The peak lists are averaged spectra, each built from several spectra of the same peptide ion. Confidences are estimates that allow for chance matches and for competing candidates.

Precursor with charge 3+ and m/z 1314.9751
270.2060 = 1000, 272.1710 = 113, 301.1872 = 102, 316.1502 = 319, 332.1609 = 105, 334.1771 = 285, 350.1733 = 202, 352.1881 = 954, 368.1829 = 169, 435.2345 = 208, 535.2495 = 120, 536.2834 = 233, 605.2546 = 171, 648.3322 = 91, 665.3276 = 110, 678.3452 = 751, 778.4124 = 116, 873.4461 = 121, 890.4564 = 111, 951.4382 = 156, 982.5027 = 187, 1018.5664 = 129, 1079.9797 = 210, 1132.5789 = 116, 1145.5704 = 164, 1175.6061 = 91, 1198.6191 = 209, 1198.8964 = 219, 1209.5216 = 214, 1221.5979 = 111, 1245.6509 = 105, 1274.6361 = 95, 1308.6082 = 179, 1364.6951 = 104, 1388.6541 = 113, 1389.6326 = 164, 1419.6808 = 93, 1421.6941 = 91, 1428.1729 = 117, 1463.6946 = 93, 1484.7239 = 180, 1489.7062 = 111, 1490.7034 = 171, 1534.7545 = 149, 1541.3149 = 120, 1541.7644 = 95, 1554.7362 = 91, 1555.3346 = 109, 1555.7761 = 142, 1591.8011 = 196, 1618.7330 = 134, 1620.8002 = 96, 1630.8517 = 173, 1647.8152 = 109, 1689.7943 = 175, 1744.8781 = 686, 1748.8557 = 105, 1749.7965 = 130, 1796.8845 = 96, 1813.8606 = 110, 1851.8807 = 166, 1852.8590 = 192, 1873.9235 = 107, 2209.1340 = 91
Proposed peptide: VC[Carbamidomethyl]PIETPEGPNIGLINSLSVYAQTN[Deamidated]EYGFLETPYR
Reliability: 90%
Lower-ranked matches: none
Mods: carbamidomethylation on C2 and deamidation on N25
Molecular formula: C177H268N42O58S
Monoisotopic mass: 3941.9033 Da
Explained intensity: 17%
Bonds covered: 13 of 34
From protein: DNA-directed RNA polymerase subunit beta (rpoB, P0A8V2)
Species: Escherichia coli
Order not fixed by the main ion series: V1-G13, L14-V20, G28-F29, P33-R35
Peak labels:
* 435.2345 = y3+
* 536.2834 = y4+
* 665.3276 = y5+
* 778.4124 = y6+
* 982.5027 = y8+
* 1145.5704 = y9+
* 1274.6361 = y10+
* 1364.6951 = b13+
* 1389.6326 = y11+
* 1490.7034 = y12+
* 1618.7330 = y13+
* 1689.7943 = y14+
* 1852.8590 = y15+

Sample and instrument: The specimen is from Escherichia coli. Fragmentation method: HCD.